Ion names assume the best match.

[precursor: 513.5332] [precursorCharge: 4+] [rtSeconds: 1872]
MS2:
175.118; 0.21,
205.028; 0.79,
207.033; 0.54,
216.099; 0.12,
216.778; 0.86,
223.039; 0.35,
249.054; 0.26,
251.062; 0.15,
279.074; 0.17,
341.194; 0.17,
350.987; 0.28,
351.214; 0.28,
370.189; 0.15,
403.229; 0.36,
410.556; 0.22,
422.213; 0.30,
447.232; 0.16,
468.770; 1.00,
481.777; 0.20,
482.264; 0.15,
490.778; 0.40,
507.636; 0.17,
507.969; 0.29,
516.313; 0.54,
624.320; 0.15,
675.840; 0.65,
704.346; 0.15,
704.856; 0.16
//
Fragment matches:
- y1 +R, 175.118
- y3 +ID, 403.229
- y4 +L, 516.313
- y6 2+ +GK, 351.214
- b6 2+, 341.194
- b12 2+, 675.840
- b13 2+ +G, 704.346
Possible peptides: {"VGRRPDQQLQGDGKLIDR": "fairly high"}
Mods: none
Monoisotopic mass: 2050.1032 Da
Precursor mass error: +0.2 ppm
Share of listed intensity explained: 25%
Cleavages seen: 6 of 17
Protein: SERPINE1 mRNA-binding protein 1 (Serbp1, Q9CY58)
Organism: Mus musculus
Precursor neutral mass: 2050.104 Da
Residues whose order the peaks leave open: V1-D6, Q7-D12, I16-D17

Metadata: Origin (species): Mus musculus. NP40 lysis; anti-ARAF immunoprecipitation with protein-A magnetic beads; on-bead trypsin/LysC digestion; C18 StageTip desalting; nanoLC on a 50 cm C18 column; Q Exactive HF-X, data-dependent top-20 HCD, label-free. Protease: trypsin. Acquisition: HCD on Q Exactive HF-X.